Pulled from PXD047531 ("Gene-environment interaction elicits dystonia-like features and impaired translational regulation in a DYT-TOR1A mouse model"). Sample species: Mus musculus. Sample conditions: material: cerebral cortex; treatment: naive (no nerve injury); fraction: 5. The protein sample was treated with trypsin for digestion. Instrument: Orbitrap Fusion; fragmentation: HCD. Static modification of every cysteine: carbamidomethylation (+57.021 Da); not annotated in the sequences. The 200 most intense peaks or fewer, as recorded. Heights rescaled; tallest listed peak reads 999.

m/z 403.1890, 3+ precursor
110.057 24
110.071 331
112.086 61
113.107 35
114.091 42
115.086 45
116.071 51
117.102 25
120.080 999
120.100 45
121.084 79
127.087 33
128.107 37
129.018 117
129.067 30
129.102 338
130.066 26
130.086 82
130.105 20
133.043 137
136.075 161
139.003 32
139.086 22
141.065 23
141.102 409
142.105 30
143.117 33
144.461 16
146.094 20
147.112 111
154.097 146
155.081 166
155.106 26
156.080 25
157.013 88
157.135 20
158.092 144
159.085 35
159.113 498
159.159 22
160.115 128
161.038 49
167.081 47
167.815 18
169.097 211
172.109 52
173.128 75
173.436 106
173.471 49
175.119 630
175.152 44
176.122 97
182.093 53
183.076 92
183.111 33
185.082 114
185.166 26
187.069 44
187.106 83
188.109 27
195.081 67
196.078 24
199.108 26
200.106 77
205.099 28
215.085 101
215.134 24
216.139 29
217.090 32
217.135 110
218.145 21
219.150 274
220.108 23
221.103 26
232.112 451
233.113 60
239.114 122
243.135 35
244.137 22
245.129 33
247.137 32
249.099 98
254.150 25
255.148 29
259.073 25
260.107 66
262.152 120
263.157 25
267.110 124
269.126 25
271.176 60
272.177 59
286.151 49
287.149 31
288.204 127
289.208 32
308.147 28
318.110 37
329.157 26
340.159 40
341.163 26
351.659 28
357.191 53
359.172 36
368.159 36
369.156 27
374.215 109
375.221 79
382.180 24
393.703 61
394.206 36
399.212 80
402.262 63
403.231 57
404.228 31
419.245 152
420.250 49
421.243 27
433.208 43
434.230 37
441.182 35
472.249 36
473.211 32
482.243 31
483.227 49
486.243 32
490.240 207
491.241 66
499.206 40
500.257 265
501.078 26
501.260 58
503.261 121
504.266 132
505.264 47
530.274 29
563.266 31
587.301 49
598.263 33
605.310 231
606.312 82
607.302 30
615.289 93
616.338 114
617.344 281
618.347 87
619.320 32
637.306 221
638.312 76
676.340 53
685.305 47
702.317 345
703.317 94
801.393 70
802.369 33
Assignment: FVCVSDTHSR [99%]
Modifications: only the fixed ones
Elemental formula: C50H78N16O17S
Explained intensity: 32%
Bond coverage: 7 of 9
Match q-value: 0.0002
Protein: Metallophosphoesterase domain-containing protein 1 (Mpped1, Q91ZG2)
Protein positions: 92-101
Species: Mus musculus
Precursor neutral mass: 1206.545 Da
Residues the ladder does not order: F1-C3
Ion assignments: {"110.071": "imm(H)", "112.086": "imm(R-NH3)", "120.080": "imm(F)", "121.084": "imm(F) isotope", "133.043": "imm(C(cam))", "158.092": "y1-NH3", "175.119": "y1", "176.122": "y1 isotope", "200.106": "y3^2+", "219.150": "a2", "245.129": "y2-NH3", "262.152": "y2", "263.157": "y2 isotope", "308.147": "y5^2+", "351.659": "y6^2+", "382.180": "y3-NH3", "399.212": "y3", "482.243": "y4-H2O", "483.227": "y4-NH3", "500.257": "y4", "501.260": "y4 isotope", "598.263": "y5-NH3", "615.289": "y5", "685.305": "y6-NH3", "702.317": "y6", "703.317": "y6 isotope", "801.393": "y7"}